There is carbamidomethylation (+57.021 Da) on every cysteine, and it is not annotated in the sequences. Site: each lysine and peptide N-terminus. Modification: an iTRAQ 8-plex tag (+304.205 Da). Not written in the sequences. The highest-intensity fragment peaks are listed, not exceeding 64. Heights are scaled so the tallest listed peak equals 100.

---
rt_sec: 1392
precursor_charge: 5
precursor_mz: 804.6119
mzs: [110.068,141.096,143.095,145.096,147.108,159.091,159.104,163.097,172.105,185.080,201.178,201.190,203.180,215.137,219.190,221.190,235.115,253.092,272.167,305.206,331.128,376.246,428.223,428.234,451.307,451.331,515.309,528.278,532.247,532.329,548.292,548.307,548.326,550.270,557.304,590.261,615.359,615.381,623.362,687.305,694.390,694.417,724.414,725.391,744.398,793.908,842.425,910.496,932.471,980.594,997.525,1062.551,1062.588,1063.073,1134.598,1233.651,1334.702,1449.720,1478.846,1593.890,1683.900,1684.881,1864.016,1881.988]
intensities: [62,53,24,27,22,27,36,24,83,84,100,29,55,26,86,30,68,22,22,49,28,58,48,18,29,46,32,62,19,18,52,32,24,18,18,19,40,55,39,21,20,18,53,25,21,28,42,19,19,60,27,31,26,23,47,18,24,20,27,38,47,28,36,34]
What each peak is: y3 = 623.362, y4 = 724.414, y5 = 910.496, y6 = 997.525, y7 = 1134.598, y8 = 1233.651, y9 = 1334.702, y10 = 1449.720, y11^2+ = 793.908, y12^2+ = 842.425, b1 = 376.246, b3 = 548.292, b4 = 980.594, b10 = 1478.846, b11 = 1593.890, b15 = 1881.988, b17^2+ = 1062.551, y2-H2O = 548.326, b15-H2O^2+ = 932.471, Imm-W = 159.091
Ranked matches: {"AGDKPLSGSGN[Deamidated]GSGSIELVPHN[Deamidated]TVHSWTGDK": 0.85}
Modifications: deamidation on N11 and deamidation on N22; Elemental formula: C153[13C]21H276N47[15N]3O58; Monoisotopic mass: 4018.0800 Da; Explained intensity: 29%; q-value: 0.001; Measured neutral mass: 4018.023 Da

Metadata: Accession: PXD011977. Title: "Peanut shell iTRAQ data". The sample was taken from Arachis hypogaea. Sample details: run type: fraction series; material: shell; extract: high-pH reversed-phase peptide fraction; itraq channels: mixed treatment conditions. Protease used: trypsin. Measurements were performed with TripleTOF 5600 as the instrument.